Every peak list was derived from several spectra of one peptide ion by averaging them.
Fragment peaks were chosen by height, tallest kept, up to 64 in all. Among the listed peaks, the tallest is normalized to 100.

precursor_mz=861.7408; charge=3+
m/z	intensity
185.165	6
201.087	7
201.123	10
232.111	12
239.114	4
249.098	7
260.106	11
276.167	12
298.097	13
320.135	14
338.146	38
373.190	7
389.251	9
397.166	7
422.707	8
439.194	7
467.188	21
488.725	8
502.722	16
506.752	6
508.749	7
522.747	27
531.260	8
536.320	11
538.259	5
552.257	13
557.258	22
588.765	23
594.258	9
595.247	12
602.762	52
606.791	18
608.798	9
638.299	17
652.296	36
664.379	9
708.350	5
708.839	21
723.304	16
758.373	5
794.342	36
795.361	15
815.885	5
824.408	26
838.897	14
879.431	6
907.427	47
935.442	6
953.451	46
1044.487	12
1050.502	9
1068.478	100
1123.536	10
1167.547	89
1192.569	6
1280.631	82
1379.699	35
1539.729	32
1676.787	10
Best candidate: AEHEQQAIHC[Carbamidomethyl]VLVDEC[Carbamidomethyl]QFLTR
ID confidence: almost certain, 99%
Mods: carbamidomethylation on C10 and carbamidomethylation on C16
Elemental formula: C109H171N33O36S2
Calculated monoisotopic mass: 2582.2006 Da
Explained intensity: 80%
Backbone bonds with an ion: 18 of 20
Taxon: Escherichia coli
Order taken from the database: A1-E2, T20-R21
Peaks accounted for: 276.167 is y2, 389.251 is y3, 536.320 is y4, 664.379 is y5, 824.408 is y6, 953.451 is y7, 1068.478 is y8, 1167.547 is y9, 1280.631 is y10, 1379.699 is y11, 1539.729 is y12, 1676.787 is y13, 838.897 is y13²⁺, 1123.536 is y18²⁺, 201.087 is b2, 338.146 is b3, 467.188 is b4, 595.247 is b5, 723.304 is b6, 794.342 is b7, 907.427 is b8, 1044.487 is b9, 522.747 is b9²⁺, 602.762 is b10²⁺, 652.296 is b11²⁺, 708.839 is b12²⁺, 758.373 is b13²⁺, 815.885 is b14²⁺, 935.442 is y7-H2O, 320.135 is b3-H2O, 439.194 is a4, 879.431 is a8, 232.111 is internal C[Carbamidomethyl]V-CO, 260.106 is internal C[Carbamidomethyl]V, 298.097 is internal HC[Carbamidomethyl], 373.190 is internal C[Carbamidomethyl]VL, 397.166 is internal HC[Carbamidomethyl]V

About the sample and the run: The sample material stems from Escherichia coli. Precursor fragmentation: HCD.